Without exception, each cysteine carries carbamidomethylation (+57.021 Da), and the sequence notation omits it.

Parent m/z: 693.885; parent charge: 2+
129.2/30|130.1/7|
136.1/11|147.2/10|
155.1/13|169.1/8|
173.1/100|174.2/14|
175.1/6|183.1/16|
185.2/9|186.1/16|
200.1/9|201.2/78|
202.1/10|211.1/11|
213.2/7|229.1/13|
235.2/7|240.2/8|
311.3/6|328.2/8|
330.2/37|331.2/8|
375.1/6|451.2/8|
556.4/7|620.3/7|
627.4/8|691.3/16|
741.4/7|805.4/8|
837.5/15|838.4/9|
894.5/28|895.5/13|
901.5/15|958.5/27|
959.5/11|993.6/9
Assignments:
147.2	y1 +K
620.3	y5
691.3	y6 +A
901.5	y8 +PL
451.2	y8^2
958.5	y9 +G
201.2	b2 +TV
330.2	b3 +E
129.2	y1-H2O
229.1	y2-NH3
183.1	b2-H2O
173.1	a2
959.5	y9 iso1
Plausible peptides:
- TVEVGPLANM(+15.99)LVK [99%]
Mods: oxidation on M10 | Cleavages seen: 7 of 12 | From protein: Hydrogenase-2 large chain (hybC, P0ACE1) | Measured neutral mass: 1385.755 Da | Residues the ladder does not order: T1-V2, P6-L7, N9-V12

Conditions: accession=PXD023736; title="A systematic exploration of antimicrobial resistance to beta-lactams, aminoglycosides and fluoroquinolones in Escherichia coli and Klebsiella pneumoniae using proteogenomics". The material is from Escherichia coli. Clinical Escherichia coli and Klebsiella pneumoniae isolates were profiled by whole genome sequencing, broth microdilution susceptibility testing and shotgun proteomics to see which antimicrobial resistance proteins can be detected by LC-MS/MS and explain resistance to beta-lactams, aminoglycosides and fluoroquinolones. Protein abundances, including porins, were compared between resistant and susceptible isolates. Experimental condition: material: cell pellet; medium: Mueller-Hinton II broth; time: overnight culture. Proteins were proteolysed with trypsin. Instrument: Orbitrap Fusion Lumos, HCD. Fragment masses are of low resolution, good to about 0.5 m/z.